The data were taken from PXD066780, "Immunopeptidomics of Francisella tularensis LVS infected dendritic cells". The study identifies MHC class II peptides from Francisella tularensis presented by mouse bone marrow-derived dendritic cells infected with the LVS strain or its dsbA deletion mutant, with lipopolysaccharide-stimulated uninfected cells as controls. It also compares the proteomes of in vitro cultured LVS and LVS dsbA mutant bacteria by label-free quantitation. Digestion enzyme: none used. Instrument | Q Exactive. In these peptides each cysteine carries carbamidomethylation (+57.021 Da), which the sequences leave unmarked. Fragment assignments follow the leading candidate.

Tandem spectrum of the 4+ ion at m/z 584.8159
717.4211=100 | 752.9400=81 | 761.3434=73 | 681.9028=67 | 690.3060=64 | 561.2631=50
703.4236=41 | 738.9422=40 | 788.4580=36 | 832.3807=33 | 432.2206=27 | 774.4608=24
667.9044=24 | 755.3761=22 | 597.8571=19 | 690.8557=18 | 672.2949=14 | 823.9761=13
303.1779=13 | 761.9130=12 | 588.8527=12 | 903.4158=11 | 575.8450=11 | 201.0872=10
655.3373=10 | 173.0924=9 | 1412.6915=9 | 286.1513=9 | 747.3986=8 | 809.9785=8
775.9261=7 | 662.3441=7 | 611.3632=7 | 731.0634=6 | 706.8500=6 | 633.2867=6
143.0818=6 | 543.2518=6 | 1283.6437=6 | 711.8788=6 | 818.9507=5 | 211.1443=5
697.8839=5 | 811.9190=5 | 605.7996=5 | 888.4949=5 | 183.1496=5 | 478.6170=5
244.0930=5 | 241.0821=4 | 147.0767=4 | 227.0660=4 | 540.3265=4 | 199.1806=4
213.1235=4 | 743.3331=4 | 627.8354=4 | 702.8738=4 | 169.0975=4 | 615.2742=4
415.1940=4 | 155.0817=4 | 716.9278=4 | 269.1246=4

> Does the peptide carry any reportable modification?
The answer is yes: acetylation on the N-terminus.

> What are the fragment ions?
147.0767 = y1 | 303.1779 = y2 | 432.2206 = y3 | 561.2631 = y4 | 690.3060 = y5 | 761.3434 = y6 | 832.3807 = y7 | 903.4158 = y8 | 213.1235 = b2 | 597.8571 = b12++ | 681.9028 = b14++ | 717.4211 = b15++ | 478.6170 = b15+++ | 752.9400 = b16++ | 788.4580 = b17++ | 823.9761 = b18++ | 888.4949 = b19++ | 286.1513 = y2-NH3 | 415.1940 = y3-NH3 | 543.2518 = y4-H2O | 672.2949 = y5-H2O | 743.3331 = y6-H2O | 811.9190 = y16-H2O++ | 588.8527 = b12-H2O++ | 143.0818 = int AA | 155.0817 = int AT-H2O | 169.0975 = int PA | 173.0924 = int AT | 201.0872 = int AE

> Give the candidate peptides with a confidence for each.
[+42.0106]-AVAGAKRRAVATPAAAAAEEERQ
Estimated confidence: 0.99

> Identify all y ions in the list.
y1, y2, y3, y4, y5, y6, y7 and y8.

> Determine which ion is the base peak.
The peak at m/z 717.4211 belongs to b15++, i.e. the first 15 residues (AVAGAKRRAVATPAA), charge 2+.

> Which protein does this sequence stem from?
Large neutral amino acids transporter small subunit 1 (Slc7a5, Q9Z127, Mus musculus), residues 2 to 24.